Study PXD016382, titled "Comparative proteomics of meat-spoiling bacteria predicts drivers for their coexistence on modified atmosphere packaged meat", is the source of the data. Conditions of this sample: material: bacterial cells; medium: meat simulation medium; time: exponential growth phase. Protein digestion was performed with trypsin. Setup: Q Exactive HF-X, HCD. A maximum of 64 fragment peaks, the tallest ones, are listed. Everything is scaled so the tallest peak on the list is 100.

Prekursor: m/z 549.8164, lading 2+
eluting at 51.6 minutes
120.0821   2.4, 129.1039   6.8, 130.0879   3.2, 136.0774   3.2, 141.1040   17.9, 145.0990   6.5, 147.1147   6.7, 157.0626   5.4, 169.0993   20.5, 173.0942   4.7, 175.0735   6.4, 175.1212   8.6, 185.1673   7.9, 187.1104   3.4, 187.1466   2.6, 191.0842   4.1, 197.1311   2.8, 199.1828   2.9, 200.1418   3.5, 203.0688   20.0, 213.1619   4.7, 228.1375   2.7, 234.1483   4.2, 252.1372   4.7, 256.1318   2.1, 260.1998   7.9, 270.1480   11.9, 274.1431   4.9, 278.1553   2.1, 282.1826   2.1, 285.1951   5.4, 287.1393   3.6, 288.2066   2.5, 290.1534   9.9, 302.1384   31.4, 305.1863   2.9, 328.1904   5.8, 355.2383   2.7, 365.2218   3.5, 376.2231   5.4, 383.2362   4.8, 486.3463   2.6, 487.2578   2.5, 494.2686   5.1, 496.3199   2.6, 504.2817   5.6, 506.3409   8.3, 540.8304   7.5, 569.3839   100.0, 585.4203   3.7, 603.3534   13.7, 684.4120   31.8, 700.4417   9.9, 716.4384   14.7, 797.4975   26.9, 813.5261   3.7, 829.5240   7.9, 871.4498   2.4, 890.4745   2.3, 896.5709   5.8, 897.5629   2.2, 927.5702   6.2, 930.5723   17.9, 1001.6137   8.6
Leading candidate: SDVLDPALLR
Certainty: 0.99
Precursor mass error: +9.3 ppm
Intensity explained: 54%
Bonds covered: 6 of 9
Peaks accounted for:
  175.1212 y1
  288.2066 y2
  569.3839 y5
  285.1951 y5++
  684.4120 y6
  797.4975 y7
  896.5709 y8
  203.0688 b2
  302.1384 b3
  175.0735 a2
  274.1431 a3
  141.1040 int PA-CO
  169.0993 int PA
  185.1673 int VL-CO
  213.1619 int VL
  282.1826 int PAL
  328.1904 int DVL
Probable second peptide in the scan: TANIDVLVVR/2 at m/z 550.34, with b2 173.0942, b3 287.1393, y4 486.3463, y6 700.4417, y7 813.5261, y8 927.5702